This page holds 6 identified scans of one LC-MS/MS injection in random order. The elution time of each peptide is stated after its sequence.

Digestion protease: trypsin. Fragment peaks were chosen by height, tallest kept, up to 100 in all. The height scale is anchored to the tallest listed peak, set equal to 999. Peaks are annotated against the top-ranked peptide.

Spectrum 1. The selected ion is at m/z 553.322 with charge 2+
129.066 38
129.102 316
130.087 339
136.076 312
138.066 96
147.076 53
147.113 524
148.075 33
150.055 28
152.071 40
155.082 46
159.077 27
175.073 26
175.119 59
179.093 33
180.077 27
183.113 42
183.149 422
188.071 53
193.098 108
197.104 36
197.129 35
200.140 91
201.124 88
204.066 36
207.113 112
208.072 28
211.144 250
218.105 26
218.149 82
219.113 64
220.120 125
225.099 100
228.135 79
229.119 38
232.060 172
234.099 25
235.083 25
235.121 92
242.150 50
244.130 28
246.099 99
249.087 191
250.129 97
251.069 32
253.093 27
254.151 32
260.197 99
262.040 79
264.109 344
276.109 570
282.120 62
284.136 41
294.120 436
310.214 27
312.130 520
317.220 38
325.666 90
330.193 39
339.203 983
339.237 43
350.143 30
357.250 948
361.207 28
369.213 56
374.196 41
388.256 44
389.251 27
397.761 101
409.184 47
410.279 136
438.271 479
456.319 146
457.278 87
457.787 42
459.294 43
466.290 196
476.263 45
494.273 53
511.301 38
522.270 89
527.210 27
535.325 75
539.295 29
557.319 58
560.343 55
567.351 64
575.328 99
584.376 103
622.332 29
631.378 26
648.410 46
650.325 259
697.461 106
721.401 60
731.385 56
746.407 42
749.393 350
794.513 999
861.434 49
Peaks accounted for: 147.113 (y(1)), 260.197 (y(2)), 357.250 (y(3)), 456.319 (y(4)), 584.376 (y(5)), 697.461 (y(6)), 794.513 (y(7)), 397.761 (y(7)^2+), 466.290 (y(8)^2+), 175.073 (b(2)), 312.130 (b(3)), 409.184 (b(4)), 522.270 (b(5)), 650.325 (b(6)), 325.666 (b(6)^2+), 749.393 (b(7)), 129.102 (y(1)-H2O), 130.087 (y(1)-NH3), 339.237 (y(3)-H2O), 567.351 (y(5)-NH3), 389.251 (y(7)-NH3^2+), 294.120 (b(3)-H2O), 731.385 (b(7)-H2O), 147.076 (a(2)), 284.136 (a(3)), 494.273 (a(5)), 622.332 (a(6)), 721.401 (a(7)), 183.149 (internal-PI-CO), 197.104 (internal-SH-CO), 197.129 (internal-VP), 200.140 (internal-QV-CO), 211.144 (internal-PI), 225.099 (internal-SH), 228.135 (internal-QV), 235.121 (internal-HP), 242.150 (internal-IQ), 310.214 (internal-VPI), 339.203 (internal-PIQ), 438.271 (internal-PIQV), 476.263 (internal-HPIQ), 535.325 (internal-PIQVP), 648.410 (internal-PIQVPI)
Sequence: SSHPIQVPIK [0.99]
tR = 33.5 min

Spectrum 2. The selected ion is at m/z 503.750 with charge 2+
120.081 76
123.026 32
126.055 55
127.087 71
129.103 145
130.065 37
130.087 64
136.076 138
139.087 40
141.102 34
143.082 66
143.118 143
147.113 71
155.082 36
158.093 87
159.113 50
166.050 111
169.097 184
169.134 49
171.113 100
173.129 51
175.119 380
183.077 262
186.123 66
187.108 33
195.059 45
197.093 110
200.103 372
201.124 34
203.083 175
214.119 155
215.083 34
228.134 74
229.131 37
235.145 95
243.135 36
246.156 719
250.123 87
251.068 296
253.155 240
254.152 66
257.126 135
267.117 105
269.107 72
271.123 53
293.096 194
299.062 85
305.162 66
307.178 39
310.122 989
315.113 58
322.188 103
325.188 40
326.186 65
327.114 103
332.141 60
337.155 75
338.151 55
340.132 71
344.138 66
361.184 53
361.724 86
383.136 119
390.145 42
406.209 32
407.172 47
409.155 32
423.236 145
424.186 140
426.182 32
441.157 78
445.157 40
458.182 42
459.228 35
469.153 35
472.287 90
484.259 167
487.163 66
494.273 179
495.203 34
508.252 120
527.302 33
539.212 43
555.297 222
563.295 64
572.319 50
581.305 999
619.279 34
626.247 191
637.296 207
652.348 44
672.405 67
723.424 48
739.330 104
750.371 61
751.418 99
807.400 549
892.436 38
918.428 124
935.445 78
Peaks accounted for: 175.119 (y(1)), 246.156 (y(2)), 361.184 (y(3)), 508.252 (y(4)), 637.296 (y(5)), 750.371 (y(6)), 807.400 (y(7)), 200.103 (b(2)), 257.126 (b(3)), 158.093 (y(1)-NH3), 619.279 (y(5)-H2O), 918.428 (y(8)-NH3), 459.228 (y(8)-H2O^2+), 183.077 (b(2)-NH3), 229.131 (a(3)), 120.081 (imm F)
Sequence: AQGIEFDAR [0.99]
tR = 42.7 min

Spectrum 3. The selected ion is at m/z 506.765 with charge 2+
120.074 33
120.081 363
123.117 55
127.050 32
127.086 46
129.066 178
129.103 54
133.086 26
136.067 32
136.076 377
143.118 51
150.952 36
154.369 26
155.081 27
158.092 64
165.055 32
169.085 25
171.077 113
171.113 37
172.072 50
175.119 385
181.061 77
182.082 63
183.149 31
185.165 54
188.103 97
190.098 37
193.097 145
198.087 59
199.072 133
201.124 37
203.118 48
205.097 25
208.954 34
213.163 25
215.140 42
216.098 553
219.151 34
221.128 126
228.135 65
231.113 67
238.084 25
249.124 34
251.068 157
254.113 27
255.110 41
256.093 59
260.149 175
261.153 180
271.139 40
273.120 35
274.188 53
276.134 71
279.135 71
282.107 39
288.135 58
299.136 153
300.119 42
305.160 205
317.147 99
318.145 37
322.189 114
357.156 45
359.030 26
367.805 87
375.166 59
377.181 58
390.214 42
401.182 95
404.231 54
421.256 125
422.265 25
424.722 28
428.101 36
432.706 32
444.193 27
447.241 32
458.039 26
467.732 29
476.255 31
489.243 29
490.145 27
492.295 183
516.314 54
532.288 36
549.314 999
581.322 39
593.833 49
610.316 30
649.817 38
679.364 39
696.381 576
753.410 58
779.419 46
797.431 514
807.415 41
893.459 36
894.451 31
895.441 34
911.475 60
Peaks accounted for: 175.119 (y(1)), 322.189 (y(2)), 421.256 (y(3)), 492.295 (y(4)), 549.314 (y(5)), 696.381 (y(6)), 797.431 (y(7)), 911.475 (y(8)), 216.098 (b(2)), 317.147 (b(3)), 158.092 (y(1)-NH3), 305.160 (y(2)-NH3), 404.231 (y(3)-NH3), 532.288 (y(5)-NH3), 779.419 (y(7)-H2O), 390.214 (y(7)-H2O^2+), 893.459 (y(8)-H2O), 894.451 (y(8)-NH3), 198.087 (b(2)-H2O), 199.072 (b(2)-NH3), 299.136 (b(3)-H2O), 300.119 (b(3)-NH3), 188.103 (a(2)), 129.066 (internal-GA), 143.118 (internal-AV-CO), 171.113 (internal-AV), 205.097 (internal-FG), 221.128 (internal-TF-CO), 228.135 (internal-GAV), 231.113 (internal-TF-H2O), 249.124 (internal-TF), 276.134 (internal-FGA), 377.181 (internal-TFGA), 120.081 (imm F)
Sequence: TNTFGAVFR [0.99]
tR = 53.9 min

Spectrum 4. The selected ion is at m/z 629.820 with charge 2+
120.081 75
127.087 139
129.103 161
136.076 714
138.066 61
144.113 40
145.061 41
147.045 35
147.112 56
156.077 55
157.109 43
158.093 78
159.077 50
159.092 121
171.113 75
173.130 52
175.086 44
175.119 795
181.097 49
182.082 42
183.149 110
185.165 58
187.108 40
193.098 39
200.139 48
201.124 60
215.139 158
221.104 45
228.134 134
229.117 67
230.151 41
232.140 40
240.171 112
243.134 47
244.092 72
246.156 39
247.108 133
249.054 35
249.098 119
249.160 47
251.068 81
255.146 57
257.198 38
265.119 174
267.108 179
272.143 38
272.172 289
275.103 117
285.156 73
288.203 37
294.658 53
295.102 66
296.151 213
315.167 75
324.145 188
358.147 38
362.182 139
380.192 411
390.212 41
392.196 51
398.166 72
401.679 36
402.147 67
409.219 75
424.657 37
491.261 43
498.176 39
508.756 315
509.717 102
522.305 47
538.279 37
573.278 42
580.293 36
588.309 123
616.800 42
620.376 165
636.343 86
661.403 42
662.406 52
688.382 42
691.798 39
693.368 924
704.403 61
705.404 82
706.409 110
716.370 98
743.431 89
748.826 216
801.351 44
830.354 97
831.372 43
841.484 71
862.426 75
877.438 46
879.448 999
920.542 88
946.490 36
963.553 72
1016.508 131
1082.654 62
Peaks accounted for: 175.119 (y(1)), 246.156 (y(2)), 409.219 (y(3)), 522.305 (y(4)), 636.343 (y(5)), 693.368 (y(6)), 879.448 (y(7)), 1016.508 (y(8)), 508.756 (y(8)^2+), 573.278 (y(9)^2+), 243.134 (b(2)), 380.192 (b(3)), 157.109 (y(1)-H2O), 158.093 (y(1)-NH3), 392.196 (y(3)-NH3), 862.426 (y(7)-NH3), 362.182 (b(3)-H2O), 215.139 (a(2)), 200.139 (internal-NL-CO), 228.134 (internal-NL), 249.098 (internal-EH-H2O), 267.108 (internal-EH), 285.156 (internal-GNL), 296.151 (internal-HW-CO), 324.145 (internal-HW), 136.076 (imm Y), 159.092 (imm W)
Sequence: LEHWGNLYAR [0.99]
tR = 45.7 min

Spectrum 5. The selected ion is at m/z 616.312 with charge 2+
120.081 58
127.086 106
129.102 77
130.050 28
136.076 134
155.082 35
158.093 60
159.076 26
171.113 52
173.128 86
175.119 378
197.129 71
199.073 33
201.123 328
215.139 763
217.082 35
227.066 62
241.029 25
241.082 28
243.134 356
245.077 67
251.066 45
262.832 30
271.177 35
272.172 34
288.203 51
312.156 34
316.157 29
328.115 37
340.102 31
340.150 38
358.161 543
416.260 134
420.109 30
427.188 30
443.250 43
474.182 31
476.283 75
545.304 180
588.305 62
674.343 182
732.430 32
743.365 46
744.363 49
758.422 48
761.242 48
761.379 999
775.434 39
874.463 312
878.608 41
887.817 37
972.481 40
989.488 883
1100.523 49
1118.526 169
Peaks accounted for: 175.119 (y(1)), 288.203 (y(2)), 416.260 (y(3)), 545.304 (y(4)), 674.343 (y(5)), 761.379 (y(6)), 874.463 (y(7)), 989.488 (y(8)), 1118.526 (y(9)), 243.134 (b(2)), 358.161 (b(3)), 158.093 (y(1)-NH3), 271.177 (y(2)-NH3), 743.365 (y(6)-H2O), 1100.523 (y(9)-H2O), 340.150 (b(3)-H2O), 215.139 (a(2)), 173.128 (internal-IS-CO), 199.073 (internal-SE-H2O), 201.123 (internal-IS), 217.082 (internal-SE), 227.066 (internal-ED-H2O), 245.077 (internal-ED), 474.182 (internal-SEEQ)
Sequence: LEDISEEQLR [0.99]
tR = 46.4 min

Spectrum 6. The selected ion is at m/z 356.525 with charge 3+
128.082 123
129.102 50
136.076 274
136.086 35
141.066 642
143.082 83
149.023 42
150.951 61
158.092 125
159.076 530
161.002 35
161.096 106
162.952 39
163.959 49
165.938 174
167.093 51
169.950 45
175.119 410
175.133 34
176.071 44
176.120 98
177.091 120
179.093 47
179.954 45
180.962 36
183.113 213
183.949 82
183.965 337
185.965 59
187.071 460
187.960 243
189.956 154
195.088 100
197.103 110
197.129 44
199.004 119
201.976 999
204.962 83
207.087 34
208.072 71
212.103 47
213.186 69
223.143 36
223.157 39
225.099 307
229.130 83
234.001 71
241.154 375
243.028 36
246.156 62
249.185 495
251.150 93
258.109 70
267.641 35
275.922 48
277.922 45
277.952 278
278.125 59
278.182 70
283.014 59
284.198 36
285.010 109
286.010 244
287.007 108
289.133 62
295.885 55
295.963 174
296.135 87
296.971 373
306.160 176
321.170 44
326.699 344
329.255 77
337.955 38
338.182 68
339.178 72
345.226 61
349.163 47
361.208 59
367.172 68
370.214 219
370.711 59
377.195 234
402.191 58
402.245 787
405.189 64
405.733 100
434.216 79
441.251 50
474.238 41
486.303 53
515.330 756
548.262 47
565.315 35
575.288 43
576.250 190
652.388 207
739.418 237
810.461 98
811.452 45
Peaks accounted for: 175.119 (y(1)), 246.156 (y(2)), 345.226 (y(3)), 402.245 (y(4)), 515.330 (y(5)), 652.388 (y(6)), 326.699 (y(6)^2+), 739.418 (y(7)), 370.214 (y(7)^2+), 810.461 (y(8)), 405.733 (y(8)^2+), 441.251 (y(9)^2+), 187.071 (b(2)), 258.109 (b(3)), 158.092 (y(1)-NH3), 229.130 (y(2)-NH3), 361.208 (y(7)-H2O^2+), 159.076 (a(2)), 278.125 (internal-ASH-H2O), 296.135 (internal-ASH), 338.182 (internal-SHL), 367.172 (internal-AASH), 176.120 (y(1) isotope)
Sequence: ADAASHLGVAR [0.99]
tR = 22.8 min